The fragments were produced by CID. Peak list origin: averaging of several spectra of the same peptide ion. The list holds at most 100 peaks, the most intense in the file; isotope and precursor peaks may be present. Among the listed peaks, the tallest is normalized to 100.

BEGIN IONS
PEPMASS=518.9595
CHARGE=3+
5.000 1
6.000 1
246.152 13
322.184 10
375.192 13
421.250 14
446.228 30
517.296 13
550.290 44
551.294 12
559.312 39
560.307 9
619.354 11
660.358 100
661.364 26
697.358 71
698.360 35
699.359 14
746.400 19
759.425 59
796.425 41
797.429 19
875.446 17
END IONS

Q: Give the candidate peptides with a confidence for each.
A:
1) HLAVEFVVTLAEAR | 0.99

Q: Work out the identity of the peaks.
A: 246.152 (y2 +AR), 375.192 (y3 +E), 446.228 (y4 +A), 559.312 (y5 +L), 660.358 (y6 +T), 759.425 (y7 +V), 322.184 (b3 +HLA), 421.250 (b4 +V), 550.290 (b5 +E), 697.358 (b6 +F), 796.425 (b7 +V), 551.294 (b5 M+1), 560.307 (y5 M+1), 661.364 (y6 M+1), 698.360 (b6 M+1), 699.359 (b6 M+2), 797.429 (b7 M+1)

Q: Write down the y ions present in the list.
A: y2, y3, y4, y5, y6 and y7.

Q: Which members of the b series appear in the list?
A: b3, b4, b5, b6 and b7.

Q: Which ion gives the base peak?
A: Peak at m/z 660.358, assigned y6: the last 6 residues (TLAEAR), charge 1+.